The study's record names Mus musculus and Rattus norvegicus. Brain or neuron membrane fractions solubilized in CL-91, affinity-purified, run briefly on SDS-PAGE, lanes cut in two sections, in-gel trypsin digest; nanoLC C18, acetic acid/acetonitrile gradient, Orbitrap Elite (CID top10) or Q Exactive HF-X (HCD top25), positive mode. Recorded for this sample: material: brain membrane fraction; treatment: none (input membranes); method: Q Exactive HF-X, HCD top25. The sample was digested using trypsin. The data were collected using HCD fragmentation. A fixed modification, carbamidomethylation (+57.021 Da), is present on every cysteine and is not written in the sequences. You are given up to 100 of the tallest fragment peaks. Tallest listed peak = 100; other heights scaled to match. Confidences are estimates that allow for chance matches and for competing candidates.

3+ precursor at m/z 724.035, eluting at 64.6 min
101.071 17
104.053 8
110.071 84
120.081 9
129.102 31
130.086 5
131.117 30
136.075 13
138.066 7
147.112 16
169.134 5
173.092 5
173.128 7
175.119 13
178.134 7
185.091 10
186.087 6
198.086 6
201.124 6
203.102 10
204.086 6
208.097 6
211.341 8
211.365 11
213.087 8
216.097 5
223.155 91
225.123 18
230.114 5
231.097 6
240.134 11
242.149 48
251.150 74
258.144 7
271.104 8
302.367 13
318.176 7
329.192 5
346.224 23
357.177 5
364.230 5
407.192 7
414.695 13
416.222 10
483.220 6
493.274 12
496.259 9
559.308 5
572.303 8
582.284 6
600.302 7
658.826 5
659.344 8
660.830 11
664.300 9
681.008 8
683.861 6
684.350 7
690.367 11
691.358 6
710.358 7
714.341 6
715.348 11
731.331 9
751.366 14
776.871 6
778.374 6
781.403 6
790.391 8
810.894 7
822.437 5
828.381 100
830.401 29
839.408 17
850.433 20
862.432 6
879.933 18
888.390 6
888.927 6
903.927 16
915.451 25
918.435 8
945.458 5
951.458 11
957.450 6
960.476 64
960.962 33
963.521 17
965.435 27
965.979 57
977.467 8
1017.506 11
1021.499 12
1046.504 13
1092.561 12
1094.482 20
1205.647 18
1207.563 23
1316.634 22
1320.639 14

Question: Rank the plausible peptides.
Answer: HILEGGSGVIIEHPGEESPGR
Confidence: almost certain, 99%

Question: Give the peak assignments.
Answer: {"y1": 175.119, "y3": 329.192, "y4": 416.222, "y7": 731.331, "y8": 828.381, "y8^2+": 414.695, "y9": 965.435, "y9^2+": 483.220, "y10": 1094.482, "y11": 1207.563, "y12": 1320.639, "y12^2+": 660.830, "y13^2+": 710.358, "y16^2+": 810.894, "y17^2+": 839.408, "y18^2+": 903.927, "y19^2+": 960.476, "b2": 251.150, "b3": 364.230, "b4": 493.274, "b8": 751.366, "b9": 850.433, "b10": 963.521, "b12": 1205.647, "y17-18^2+": 830.401, "y19-18^2+": 951.458, "b3-18": 346.224, "b19-18^2+": 960.962, "a2": 223.155, "a9": 822.437, "internal SP": 185.091, "internal LEGG": 357.177, "imm H": 110.071}
Looks chimeric with: LQTAVSQQPNKDVVEQMEK/3 at m/z 724.70, with y1 147.112, b2 242.149, y3 407.192, y5 664.300, y7 862.432, y8 977.467, y11 1316.634